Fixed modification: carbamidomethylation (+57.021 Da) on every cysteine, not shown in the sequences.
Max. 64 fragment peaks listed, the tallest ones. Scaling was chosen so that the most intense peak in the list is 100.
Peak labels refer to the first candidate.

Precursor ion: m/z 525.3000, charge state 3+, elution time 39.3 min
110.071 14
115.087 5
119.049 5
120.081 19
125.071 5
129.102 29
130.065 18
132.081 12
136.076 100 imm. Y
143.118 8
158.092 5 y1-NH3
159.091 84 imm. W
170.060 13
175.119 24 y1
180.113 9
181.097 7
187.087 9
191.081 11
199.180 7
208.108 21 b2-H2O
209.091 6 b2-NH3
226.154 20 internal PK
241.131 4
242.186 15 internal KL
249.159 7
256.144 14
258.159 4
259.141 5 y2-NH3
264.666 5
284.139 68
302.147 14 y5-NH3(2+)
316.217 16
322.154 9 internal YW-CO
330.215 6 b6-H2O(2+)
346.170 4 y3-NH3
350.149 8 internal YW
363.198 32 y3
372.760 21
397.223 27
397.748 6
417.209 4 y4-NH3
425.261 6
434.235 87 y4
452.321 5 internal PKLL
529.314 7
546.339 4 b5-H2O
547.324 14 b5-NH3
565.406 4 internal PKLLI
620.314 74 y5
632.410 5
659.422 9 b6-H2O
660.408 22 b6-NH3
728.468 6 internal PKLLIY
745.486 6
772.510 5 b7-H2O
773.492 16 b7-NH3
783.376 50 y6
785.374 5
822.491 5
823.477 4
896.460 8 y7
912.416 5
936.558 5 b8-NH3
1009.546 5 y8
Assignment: QPPKLLIYWASTR picked at isotope +1
Est. probability: 90%
Mods: none; Formula: C75H117N19O18; Calculated mass: 1571.8824 Da; Source protein: Immunoglobulin kappa variable 4-1 (IGKV4-1, P06312); Residues: 68-80; Taxon: Homo sapiens; Observed mass: 1572.878 Da (M+1 peak); Order not fixed by the main ion series: Q1-L5, S11-T12

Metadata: In terms of species, the sample is from Homo sapiens. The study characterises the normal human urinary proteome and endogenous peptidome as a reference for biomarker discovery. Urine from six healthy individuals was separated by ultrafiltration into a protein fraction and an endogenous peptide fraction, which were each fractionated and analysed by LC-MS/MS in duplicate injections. Experimental condition: material: urine; clinical group: healthy; extract: protein fraction (ultrafiltration retentate, digested); fraction: fraction 7-9; method: LC-MS/MS, Q Exactive. The spectra were recorded with HCD fragmentation.